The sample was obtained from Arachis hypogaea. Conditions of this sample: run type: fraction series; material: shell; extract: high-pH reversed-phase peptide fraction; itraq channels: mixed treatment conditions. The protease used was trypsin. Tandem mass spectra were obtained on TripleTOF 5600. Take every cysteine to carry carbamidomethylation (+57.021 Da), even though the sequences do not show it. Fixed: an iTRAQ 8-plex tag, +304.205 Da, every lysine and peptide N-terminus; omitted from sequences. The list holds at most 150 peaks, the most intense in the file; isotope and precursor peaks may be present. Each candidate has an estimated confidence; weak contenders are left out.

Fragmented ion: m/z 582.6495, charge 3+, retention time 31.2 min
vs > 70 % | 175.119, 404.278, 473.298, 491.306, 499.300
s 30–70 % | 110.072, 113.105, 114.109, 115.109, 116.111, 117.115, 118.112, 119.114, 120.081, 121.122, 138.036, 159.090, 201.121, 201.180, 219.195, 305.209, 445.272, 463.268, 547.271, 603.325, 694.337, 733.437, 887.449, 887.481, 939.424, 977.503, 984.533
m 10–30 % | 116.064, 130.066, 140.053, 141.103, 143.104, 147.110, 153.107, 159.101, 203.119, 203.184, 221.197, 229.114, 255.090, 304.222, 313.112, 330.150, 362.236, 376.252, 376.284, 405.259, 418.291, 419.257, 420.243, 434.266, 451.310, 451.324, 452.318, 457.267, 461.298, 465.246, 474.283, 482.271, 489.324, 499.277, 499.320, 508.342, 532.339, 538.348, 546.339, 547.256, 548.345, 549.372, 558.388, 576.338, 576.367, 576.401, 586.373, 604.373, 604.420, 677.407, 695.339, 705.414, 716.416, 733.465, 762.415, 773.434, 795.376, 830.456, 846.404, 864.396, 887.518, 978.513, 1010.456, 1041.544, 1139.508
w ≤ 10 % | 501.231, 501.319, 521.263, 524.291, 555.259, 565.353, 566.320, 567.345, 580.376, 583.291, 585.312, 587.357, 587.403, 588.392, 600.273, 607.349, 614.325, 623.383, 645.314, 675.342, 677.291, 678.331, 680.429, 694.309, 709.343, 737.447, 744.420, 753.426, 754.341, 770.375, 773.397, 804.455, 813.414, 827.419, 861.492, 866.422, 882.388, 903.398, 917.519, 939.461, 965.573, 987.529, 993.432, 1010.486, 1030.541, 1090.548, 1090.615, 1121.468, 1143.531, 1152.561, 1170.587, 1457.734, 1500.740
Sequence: GTLEGPGGGIEWLR
Confidence: almost certain, 99%
Calculated monoisotopic mass: 1744.9415 Da
Error: -8.5 ppm
Explained intensity: 30%
Bond coverage: 11 of 13
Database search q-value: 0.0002
Order taken from the database: T2-L3, W12-L13
What each peak is:
113.105 reporter
114.109 reporter
115.109 reporter
116.111 reporter
117.115 reporter
118.112 reporter
119.114 reporter
121.122 reporter
159.090 imm. W
175.119 y1
362.236 b1
445.272 b2-H2O
474.283 y3
576.367 b3
585.312 y4-H2O
603.325 y4
705.414 b4
716.416 y5
744.420 b5-H2O
762.415 b5
773.434 y6
813.414 y7-NH3
830.456 y7
887.481 y8
984.533 y9
1030.541 b9
1041.544 y10
1152.561 y11-H2O
1170.587 y11